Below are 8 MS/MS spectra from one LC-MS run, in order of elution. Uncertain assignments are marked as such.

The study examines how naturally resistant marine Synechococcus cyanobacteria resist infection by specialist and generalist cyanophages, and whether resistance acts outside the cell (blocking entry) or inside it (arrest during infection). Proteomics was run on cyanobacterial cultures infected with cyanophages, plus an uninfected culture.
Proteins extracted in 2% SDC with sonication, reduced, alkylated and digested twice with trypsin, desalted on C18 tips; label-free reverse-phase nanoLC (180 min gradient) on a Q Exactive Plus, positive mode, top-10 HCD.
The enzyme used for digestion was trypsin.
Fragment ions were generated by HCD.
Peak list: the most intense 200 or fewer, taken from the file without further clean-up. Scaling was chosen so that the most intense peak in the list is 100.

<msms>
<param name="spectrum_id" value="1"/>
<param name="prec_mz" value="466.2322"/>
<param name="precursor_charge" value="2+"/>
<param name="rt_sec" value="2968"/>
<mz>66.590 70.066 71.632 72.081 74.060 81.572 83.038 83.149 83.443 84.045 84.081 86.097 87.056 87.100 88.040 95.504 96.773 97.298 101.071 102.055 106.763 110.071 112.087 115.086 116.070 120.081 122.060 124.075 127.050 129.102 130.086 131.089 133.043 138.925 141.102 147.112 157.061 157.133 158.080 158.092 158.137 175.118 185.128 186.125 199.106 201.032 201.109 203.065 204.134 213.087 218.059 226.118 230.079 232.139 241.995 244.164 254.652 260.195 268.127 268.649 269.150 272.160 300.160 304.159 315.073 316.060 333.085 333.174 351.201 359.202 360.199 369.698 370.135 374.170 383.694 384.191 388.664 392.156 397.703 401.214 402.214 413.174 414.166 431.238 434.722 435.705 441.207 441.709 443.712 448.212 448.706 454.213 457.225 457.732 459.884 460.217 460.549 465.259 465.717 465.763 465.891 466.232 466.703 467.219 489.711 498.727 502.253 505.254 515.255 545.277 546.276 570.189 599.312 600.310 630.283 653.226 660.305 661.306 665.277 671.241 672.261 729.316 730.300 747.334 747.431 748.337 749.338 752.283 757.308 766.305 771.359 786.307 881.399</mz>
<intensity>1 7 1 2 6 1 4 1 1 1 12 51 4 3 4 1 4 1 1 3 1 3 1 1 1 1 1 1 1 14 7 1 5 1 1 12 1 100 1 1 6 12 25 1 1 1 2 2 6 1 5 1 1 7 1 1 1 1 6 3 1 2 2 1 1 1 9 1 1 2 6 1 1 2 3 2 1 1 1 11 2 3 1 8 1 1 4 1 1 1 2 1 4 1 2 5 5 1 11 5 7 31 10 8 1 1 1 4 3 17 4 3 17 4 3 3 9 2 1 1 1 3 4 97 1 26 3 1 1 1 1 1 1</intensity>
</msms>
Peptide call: AISDNAQGR [almost certain, 99%]
Share of listed intensity explained: 60%; Bond coverage: 7 of 8; Order taken from the database: A1-I2
Peak annotations:
175.118  y1
232.139  y2
360.199  y3
431.238  y4
545.277  y5
660.305  y6
747.334  y7
374.170  y7^2+
185.128  b2
272.160  b3
158.092  y1-NH3
729.316  y7-H2O
730.300  y7-NH3
157.133  a2
244.164  a3
457.225  parent-H2O^2+
466.232  parent^2+
203.065  int(SD)
230.079  int(DN)
84.045  imm. Q-NH3
86.097  imm. L/I
87.056  imm. N
88.040  imm. D
101.071  imm. Q
112.087  imm. R-NH3
87.100  imm. L/I isotope
158.137  a2 isotope
546.276  y5 isotope
661.306  y6 isotope
748.337  y7 isotope
749.338  y7 2nd isotope

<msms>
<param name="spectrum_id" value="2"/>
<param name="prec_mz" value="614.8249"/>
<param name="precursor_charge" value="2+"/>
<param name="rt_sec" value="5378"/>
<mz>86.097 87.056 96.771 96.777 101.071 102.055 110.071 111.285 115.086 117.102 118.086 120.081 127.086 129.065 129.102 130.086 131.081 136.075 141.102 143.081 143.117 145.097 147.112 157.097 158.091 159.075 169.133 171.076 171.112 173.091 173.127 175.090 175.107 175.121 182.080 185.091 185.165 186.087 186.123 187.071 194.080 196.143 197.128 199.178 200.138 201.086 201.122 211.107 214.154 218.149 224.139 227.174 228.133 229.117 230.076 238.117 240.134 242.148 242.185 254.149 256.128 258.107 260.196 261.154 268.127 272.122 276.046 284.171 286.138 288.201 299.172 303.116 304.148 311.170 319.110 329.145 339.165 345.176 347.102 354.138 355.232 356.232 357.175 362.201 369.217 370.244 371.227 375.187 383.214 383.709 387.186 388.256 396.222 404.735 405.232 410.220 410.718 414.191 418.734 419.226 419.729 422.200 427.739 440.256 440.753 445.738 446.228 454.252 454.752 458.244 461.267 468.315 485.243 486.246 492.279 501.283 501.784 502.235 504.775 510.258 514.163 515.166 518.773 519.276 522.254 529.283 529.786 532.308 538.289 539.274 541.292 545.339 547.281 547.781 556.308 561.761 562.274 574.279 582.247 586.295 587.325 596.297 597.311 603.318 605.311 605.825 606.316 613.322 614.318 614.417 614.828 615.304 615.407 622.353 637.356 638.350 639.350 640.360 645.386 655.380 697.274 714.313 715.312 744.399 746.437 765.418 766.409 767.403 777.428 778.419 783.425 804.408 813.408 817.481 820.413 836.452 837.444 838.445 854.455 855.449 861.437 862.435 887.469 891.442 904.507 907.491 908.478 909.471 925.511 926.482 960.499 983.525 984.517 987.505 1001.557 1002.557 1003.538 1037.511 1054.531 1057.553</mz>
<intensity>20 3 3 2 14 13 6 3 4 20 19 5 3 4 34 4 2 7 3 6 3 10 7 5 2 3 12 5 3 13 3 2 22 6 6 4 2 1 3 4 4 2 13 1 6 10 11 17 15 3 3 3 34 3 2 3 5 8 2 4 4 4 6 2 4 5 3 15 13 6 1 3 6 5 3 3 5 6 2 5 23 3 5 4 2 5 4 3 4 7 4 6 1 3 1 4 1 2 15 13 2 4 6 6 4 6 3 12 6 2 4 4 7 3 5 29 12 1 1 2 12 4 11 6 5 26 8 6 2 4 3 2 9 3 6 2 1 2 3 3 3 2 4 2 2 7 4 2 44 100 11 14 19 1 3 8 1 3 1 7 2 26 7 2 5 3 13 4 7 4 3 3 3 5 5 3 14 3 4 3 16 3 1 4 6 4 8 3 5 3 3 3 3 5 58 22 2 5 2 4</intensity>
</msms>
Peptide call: QIEK[Carbamidomethyl]VQAAEGV [less likely, 30%]; else QIE[Carbamidomethyl]KVQAAEGV [less likely, 10%]
Positional isomers that this scan does not fully resolve.
Peak annotations (first sequence):
118.086  y1
175.107  y2
304.148  y3
375.187  y4
446.228  y5
574.279  y6
987.505  y9
242.148  b2
556.308  b4
655.380  b5
783.425  b6
854.455  b7
427.739  b7^2+
925.511  b8
1054.531  b9
157.097  y2-H2O
286.138  y3-H2O
357.175  y4-H2O
485.243  y9-H2O^2+
224.139  b2-H2O
538.289  b4-H2O
539.274  b4-NH3
637.356  b5-H2O
638.350  b5-NH3
765.418  b6-H2O
766.409  b6-NH3
383.214  b6-H2O^2+
383.709  b6-NH3^2+
836.452  b7-H2O
837.444  b7-NH3
418.734  b7-H2O^2+
419.226  b7-NH3^2+
907.491  b8-H2O
908.478  b8-NH3
454.252  b8-H2O^2+
1037.511  b9-NH3
518.773  b9-H2O^2+
547.281  b10-H2O^2+
101.071  a1
214.154  a2
605.825  parent-H2O^2+
606.316  parent-NH3^2+
614.828  parent^2+
258.107  int(AEG)
272.122  int(AAE)
299.172  int(VQA)
329.145  int(AAEG)
86.097  imm. L/I
102.055  imm. E
419.729  b7-NH3^2+ isotope
454.752  b8-H2O^2+ isotope
519.276  b9-H2O^2+ isotope
547.781  b10-H2O^2+ isotope
639.350  b5-NH3 isotope
838.445  b7-NH3 isotope

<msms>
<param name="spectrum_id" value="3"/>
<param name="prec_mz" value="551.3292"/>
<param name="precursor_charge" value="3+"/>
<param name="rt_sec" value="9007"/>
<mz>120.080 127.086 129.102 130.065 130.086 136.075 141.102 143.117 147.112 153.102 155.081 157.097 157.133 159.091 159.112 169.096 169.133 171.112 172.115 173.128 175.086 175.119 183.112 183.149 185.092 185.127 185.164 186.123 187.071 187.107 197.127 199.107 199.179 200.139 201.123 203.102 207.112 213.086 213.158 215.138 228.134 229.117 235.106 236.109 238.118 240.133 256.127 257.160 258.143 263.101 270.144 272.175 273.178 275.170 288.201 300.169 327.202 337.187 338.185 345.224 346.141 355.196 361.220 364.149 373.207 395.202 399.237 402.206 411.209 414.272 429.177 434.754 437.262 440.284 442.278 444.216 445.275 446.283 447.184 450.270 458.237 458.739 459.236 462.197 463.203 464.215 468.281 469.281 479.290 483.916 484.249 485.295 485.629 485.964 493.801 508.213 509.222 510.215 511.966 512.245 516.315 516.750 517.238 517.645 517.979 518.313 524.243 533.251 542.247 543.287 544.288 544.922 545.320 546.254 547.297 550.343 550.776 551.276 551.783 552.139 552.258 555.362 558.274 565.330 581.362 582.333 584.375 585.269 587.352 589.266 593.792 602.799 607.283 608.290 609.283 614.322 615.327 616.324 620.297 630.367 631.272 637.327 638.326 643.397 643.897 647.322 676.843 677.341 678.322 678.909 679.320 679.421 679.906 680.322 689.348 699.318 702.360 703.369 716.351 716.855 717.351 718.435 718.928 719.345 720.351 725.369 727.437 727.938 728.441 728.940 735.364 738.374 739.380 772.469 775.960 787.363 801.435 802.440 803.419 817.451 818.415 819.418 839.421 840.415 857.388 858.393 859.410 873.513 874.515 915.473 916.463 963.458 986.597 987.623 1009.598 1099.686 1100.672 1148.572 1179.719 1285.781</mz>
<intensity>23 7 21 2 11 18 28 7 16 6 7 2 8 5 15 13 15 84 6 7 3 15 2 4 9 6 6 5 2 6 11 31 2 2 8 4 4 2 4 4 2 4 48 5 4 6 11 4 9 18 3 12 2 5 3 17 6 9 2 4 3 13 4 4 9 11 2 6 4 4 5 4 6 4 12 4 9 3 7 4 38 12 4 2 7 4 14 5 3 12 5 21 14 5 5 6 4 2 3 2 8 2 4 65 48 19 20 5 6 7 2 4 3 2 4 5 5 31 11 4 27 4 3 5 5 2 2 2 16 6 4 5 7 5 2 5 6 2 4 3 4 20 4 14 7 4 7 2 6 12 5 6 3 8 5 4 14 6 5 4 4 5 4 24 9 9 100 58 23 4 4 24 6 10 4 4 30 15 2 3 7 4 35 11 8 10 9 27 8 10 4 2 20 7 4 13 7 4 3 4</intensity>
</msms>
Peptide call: TPPASVLITK[Carbamidomethyl]AAGIQK [highly likely, 90%]
Share of listed intensity explained: 39%; Bond coverage: 13 of 15; Order taken from the database: S5-V6, G13-I14
Peak annotations:
147.112  y1
275.170  y2
445.275  y4
516.315  y5
587.352  y6
772.469  y7
873.513  y8
437.262  y8^2+
986.597  y9
493.801  y9^2+
1099.686  y10
1285.781  y12
643.397  y12^2+
678.909  y13^2+
727.437  y14^2+
775.960  y15^2+
517.645  y15^3+
199.107  b2
129.102  y1-H2O
130.086  y1-NH3
257.160  y2-H2O
258.143  y2-NH3
485.295  y9-NH3^2+
718.435  y14-H2O^2+
171.112  a2
545.320  parent-H2O^3+
238.118  int(PAS-H2O)
256.127  int(PAS)
355.196  int(PASV)
468.281  int(PASVL)
565.330  int(PPASVL)
581.362  int(PASVLI)
172.115  a2 isotope
469.281  int(PASVL) isotope
517.979  y15^3+ isotope
518.313  y15^3+ 2nd isotope
643.897  y12^2+ isotope
727.938  y14^2+ isotope
728.441  y14^2+ 2nd isotope
728.940  y14^2+ 3rd isotope
874.515  y8 isotope

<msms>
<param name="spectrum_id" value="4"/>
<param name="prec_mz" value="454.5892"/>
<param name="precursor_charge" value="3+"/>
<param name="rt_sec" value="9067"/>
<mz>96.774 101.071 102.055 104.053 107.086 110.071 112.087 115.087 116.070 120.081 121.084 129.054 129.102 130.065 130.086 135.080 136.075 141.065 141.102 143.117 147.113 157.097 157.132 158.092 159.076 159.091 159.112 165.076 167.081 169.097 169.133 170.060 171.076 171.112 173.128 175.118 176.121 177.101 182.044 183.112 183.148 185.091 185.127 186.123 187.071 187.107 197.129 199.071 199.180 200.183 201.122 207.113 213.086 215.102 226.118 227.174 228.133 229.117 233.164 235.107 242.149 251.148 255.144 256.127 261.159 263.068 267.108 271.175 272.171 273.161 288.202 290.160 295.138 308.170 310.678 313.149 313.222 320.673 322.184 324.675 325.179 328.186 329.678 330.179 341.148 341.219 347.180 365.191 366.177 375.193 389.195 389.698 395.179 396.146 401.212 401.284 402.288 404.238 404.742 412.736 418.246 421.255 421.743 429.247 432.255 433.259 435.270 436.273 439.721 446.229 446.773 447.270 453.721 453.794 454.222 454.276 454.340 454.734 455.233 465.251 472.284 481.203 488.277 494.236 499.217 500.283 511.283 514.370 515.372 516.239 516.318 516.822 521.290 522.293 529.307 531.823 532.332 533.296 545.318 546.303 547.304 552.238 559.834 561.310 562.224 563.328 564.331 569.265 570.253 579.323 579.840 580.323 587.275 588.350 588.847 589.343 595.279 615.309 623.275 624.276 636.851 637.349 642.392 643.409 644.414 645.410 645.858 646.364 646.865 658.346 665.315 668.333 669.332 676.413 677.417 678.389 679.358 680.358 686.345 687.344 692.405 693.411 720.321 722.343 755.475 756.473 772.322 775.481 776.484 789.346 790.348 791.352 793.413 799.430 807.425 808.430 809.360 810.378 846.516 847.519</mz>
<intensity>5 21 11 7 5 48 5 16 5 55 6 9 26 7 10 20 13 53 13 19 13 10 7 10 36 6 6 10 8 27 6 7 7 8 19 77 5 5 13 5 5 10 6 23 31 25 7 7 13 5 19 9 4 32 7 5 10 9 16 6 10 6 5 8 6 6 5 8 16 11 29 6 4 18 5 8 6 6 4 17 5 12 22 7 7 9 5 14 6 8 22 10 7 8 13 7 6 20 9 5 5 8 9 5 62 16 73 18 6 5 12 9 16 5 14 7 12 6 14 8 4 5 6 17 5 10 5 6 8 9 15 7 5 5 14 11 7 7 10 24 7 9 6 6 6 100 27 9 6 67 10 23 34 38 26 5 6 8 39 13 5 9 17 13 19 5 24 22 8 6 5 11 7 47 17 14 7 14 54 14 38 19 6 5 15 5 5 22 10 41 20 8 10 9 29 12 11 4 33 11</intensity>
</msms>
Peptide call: ADGSK[Carbamidomethyl]AVIQFLR [highly likely, 90%]
Share of listed intensity explained: 37%; Bond coverage: 11 of 11; Order taken from the database: none
Peak annotations:
175.118  y1
288.202  y2
435.270  y3
563.328  y4
676.413  y5
775.481  y6
846.516  y7
516.318  y8^2+
559.834  y9^2+
588.350  y10^2+
645.858  y11^2+
187.071  b2
516.239  b5
587.275  b6
686.345  b7
799.430  b8
158.092  y1-NH3
271.175  y2-NH3
418.246  y3-NH3
545.318  y4-H2O
546.303  y4-NH3
636.851  y11-H2O^2+
637.349  y11-NH3^2+
499.217  b5-NH3
569.265  b6-H2O
570.253  b6-NH3
668.333  b7-H2O
159.076  a2
658.346  a7
330.179  int(GSK[Carbamidomethyl])
341.219  int(VIQ)
401.212  int(GSK[Carbamidomethyl]A)
101.071  imm. Q
112.087  imm. R-NH3
120.081  imm. F
121.084  imm. F isotope
176.121  y1 isotope
436.273  y3 isotope
516.822  y8^2+ isotope
547.304  y4-NH3 isotope
564.331  y4 isotope
588.847  y10^2+ isotope
589.343  y10^2+ 2nd isotope
646.364  y11^2+ isotope
646.865  y11^2+ 2nd isotope
669.332  b7-H2O isotope
677.417  y5 isotope
687.344  b7 isotope
776.484  y6 isotope
847.519  y7 isotope

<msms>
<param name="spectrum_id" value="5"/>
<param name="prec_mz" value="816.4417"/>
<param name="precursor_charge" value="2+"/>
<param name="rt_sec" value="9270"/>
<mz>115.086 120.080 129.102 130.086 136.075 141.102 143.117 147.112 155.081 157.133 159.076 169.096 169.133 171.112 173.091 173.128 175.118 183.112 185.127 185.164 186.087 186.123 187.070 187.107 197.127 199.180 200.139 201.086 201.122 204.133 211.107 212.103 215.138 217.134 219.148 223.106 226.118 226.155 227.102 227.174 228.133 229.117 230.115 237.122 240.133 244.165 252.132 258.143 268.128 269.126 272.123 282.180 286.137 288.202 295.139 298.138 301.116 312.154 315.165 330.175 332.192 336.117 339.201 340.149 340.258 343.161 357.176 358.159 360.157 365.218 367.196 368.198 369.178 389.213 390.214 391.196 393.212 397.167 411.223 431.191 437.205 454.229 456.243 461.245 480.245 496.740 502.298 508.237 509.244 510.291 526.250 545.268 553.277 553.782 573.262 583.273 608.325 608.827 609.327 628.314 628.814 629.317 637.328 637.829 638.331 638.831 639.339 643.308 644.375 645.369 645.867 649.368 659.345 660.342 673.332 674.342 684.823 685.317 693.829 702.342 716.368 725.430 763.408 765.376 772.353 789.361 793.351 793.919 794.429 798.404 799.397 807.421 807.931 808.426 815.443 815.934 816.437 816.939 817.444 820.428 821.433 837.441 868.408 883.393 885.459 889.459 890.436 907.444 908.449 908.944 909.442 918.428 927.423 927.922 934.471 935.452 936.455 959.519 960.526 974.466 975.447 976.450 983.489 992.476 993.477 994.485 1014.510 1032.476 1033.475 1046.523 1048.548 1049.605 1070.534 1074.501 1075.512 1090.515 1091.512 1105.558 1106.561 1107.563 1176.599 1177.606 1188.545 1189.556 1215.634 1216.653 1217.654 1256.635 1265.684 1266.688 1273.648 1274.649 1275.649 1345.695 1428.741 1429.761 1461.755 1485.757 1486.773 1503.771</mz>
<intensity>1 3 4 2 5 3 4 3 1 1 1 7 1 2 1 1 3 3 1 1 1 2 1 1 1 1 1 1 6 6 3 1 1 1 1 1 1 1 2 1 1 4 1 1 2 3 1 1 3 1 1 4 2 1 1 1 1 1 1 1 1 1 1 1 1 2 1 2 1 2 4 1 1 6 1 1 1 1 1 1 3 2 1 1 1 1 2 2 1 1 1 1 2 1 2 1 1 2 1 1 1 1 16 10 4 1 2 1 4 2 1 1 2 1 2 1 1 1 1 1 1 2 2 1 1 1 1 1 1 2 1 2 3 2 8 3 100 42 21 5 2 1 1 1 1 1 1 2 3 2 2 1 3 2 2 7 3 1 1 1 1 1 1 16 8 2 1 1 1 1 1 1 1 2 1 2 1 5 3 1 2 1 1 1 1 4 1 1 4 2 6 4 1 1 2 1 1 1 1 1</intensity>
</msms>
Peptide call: [Carbamidomethyl]-LGDLLRPLNSEYGK [more likely than not, 75%]; else LGD[Carbamidomethyl]LLRPLNSEYGK [less likely, 5%]
Positional isomers that this scan does not fully resolve.
Peak annotations (first sequence):
147.112  y1
204.133  y2
367.196  y3
583.273  y5
907.444  y8
454.229  y8^2+
645.369  y11^2+
1461.755  y13
171.112  b1
228.133  b2
343.161  b3
456.243  b4
725.430  b6
1049.605  b9
1265.684  b11
1428.741  b12
1485.757  b13
129.102  y1-H2O
130.086  y1-NH3
186.123  y2-H2O
187.107  y2-NH3
1046.523  y9-NH3
143.117  a1
200.139  a2
315.165  a3
807.931  parent-NH3^2+
816.437  parent^2+
286.137  int(GDL)
136.075  imm. Y
368.198  y3 isotope
645.867  y11^2+ isotope
808.426  parent-NH3^2+ isotope
816.939  parent^2+ isotope
817.444  parent^2+ 2nd isotope
1266.688  b11 isotope
1486.773  b13 isotope

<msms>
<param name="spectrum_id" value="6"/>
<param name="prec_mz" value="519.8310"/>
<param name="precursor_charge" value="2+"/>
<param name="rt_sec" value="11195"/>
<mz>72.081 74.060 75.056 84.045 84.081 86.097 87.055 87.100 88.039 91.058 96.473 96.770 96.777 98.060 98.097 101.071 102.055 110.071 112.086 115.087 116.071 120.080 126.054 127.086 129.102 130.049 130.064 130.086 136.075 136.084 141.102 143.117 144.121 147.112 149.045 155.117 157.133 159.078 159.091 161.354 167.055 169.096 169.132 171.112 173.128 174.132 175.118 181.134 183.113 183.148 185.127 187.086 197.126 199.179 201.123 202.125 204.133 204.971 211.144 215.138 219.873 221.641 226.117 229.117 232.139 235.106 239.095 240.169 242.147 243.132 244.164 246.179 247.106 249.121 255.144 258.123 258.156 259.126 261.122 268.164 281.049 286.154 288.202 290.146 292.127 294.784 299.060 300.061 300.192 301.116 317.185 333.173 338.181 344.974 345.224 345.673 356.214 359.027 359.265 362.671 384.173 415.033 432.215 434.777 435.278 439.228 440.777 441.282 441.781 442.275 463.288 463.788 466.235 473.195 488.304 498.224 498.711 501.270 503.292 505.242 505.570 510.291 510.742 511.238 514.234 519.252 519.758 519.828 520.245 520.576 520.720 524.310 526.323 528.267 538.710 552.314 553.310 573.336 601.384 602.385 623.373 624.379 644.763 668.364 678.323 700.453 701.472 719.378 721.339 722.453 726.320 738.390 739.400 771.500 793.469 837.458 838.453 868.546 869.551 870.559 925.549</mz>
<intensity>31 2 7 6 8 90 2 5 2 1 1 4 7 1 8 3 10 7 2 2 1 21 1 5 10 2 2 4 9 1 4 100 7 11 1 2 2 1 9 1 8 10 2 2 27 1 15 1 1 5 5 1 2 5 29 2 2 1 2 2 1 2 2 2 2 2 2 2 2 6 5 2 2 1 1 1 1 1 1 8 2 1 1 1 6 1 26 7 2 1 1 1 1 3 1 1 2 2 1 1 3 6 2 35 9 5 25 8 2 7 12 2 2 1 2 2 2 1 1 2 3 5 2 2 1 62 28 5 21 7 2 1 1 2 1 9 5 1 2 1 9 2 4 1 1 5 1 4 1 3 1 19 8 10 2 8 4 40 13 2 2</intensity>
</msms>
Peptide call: [Carbamidomethyl]-IPAVLELVK [highly likely, 85%]
Share of listed intensity explained: 44%; Bond coverage: 8 of 8; Order taken from the database: none
Peak annotations:
147.112  y1
246.179  y2
359.265  y3
488.304  y4
601.384  y5
700.453  y6
771.500  y7
868.546  y8
434.777  y8^2+
171.112  b1
268.164  b2
793.469  b7
129.102  y1-H2O
130.086  y1-NH3
143.117  a1
240.169  a2
519.828  parent^2+
141.102  int(PA-CO)
169.096  int(PA)
215.138  int(LE-CO)
243.132  int(LE)
356.214  int(LEL)
510.291  int(PAVLE)
623.373  int(PAVLEL)
72.081  imm. V
84.045  imm. E-H2O
84.081  imm. K-NH3
86.097  imm. L/I
102.055  imm. E
87.100  imm. L/I isotope
144.121  a1 isotope
435.278  y8^2+ isotope
602.385  y5 isotope
624.379  int(PAVLEL) isotope
869.551  y8 isotope
870.559  y8 2nd isotope

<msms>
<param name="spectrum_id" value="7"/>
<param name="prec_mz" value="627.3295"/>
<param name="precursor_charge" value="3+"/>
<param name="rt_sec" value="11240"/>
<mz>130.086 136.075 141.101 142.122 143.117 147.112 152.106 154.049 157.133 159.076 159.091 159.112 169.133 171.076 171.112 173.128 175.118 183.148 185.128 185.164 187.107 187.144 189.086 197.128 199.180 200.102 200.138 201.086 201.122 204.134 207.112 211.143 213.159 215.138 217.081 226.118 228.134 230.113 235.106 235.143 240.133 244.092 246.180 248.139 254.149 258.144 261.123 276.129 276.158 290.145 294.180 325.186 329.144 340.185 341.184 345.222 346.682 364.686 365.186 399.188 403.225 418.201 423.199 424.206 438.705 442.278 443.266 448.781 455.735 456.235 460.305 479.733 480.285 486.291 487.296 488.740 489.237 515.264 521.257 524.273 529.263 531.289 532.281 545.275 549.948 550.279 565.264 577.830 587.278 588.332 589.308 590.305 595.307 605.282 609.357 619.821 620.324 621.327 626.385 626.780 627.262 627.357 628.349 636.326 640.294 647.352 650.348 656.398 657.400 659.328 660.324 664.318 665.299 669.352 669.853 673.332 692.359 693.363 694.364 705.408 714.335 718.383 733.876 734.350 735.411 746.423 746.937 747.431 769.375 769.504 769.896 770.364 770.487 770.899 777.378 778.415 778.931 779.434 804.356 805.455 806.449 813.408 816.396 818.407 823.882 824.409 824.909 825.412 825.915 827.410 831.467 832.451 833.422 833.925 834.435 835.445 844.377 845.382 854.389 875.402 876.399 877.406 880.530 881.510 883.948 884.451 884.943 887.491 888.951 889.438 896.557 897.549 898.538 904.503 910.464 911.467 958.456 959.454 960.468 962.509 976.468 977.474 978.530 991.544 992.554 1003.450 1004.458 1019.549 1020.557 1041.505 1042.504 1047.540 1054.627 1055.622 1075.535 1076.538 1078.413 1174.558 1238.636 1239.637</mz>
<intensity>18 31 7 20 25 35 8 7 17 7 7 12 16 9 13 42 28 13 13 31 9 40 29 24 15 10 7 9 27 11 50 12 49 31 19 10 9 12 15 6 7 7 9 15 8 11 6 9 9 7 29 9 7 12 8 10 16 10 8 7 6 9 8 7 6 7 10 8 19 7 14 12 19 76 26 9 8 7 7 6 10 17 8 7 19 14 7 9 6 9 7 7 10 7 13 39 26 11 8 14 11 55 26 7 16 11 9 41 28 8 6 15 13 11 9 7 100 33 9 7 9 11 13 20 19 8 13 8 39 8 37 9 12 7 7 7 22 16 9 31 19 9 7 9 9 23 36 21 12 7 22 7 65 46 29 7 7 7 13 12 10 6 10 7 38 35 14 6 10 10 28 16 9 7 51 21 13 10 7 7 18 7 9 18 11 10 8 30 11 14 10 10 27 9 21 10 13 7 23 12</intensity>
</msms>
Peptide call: none found

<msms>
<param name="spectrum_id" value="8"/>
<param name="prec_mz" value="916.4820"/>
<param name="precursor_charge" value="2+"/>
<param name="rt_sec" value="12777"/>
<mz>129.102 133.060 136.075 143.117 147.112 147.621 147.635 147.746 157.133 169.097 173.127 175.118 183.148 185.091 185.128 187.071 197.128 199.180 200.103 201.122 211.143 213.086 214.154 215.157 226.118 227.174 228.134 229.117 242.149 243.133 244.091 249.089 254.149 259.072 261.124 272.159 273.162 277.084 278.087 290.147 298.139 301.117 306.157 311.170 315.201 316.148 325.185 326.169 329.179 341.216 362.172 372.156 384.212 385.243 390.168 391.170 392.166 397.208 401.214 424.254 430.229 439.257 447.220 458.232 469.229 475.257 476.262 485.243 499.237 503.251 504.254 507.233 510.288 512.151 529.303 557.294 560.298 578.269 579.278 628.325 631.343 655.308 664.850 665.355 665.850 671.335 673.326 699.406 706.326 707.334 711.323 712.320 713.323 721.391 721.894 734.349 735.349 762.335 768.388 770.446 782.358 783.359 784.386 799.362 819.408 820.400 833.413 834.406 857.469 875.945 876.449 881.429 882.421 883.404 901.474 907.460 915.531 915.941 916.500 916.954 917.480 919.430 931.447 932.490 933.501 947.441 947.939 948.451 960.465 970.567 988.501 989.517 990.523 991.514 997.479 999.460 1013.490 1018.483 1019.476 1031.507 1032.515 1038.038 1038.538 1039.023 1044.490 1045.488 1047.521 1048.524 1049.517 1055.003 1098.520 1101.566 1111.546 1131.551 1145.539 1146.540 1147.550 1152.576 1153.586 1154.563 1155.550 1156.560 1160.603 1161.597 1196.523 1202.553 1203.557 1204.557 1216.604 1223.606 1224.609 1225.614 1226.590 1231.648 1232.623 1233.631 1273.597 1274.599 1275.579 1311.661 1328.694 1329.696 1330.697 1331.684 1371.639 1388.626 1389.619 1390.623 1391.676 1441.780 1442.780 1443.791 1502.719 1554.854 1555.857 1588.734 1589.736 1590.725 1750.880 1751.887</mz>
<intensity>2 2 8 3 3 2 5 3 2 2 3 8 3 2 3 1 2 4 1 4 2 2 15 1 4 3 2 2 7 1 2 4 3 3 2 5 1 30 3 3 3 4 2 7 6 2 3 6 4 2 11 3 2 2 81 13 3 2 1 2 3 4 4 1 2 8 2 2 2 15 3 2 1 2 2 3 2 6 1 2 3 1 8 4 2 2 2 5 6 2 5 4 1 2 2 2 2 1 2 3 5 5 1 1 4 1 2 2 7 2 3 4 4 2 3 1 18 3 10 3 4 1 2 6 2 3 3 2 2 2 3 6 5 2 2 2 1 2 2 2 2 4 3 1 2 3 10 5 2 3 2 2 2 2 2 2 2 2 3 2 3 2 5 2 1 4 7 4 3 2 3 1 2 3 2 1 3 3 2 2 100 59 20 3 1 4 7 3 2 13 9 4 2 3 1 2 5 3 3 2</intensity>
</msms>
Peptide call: M[Oxidation]EIIPAIDLLQGSC[Carbamidomethyl]VR as its M+1 isotope [highly likely, 90%]
Share of listed intensity explained: 57%; Bond coverage: 11 of 15; Order taken from the database: M1-E2, G12-V15
Peak annotations:
175.118  y1
578.269  y5
706.326  y6
819.408  y7
932.490  y8
1047.521  y9
1160.603  y10
1231.648  y11
1328.694  y12
664.850  y12^2+
1441.780  y13
721.391  y13^2+
1554.854  y14
277.084  b2
390.168  b3
503.251  b4
671.335  b6
1311.661  y12-NH3
213.086  b2-CH4SO
259.072  b2-H2O
326.169  b3-CH4SO
372.156  b3-H2O
485.243  b4-H2O
249.089  a2
362.172  a3
475.257  a4
907.460  parent-NH3^2+
157.133  int(AI-CO)
169.097  int(PA)
183.148  int(IP-CO)
185.128  int(AI)
199.180  int(II-CO)
201.122  int(ID-CO)
211.143  int(IP)
214.154  int(LQ-CO)
227.174  int(II)
229.117  int(ID)
242.149  int(LQ)
243.133  int(EI)
397.208  int(PAID)
510.288  int(PAIDL)
215.157  int(LQ-CO) isotope
278.087  b2 isotope
391.170  b3 isotope
476.262  a4 isotope
504.254  b4 isotope
665.355  y12^2+ isotope
665.850  y12^2+ 2nd isotope
707.334  y6 isotope
721.894  y13^2+ isotope
933.501  y8 isotope
1048.524  y9 isotope
1161.597  y10 isotope
1329.696  y12 isotope
1330.697  y12 2nd isotope
1442.780  y13 isotope
1443.791  y13 2nd isotope
1555.857  y14 isotope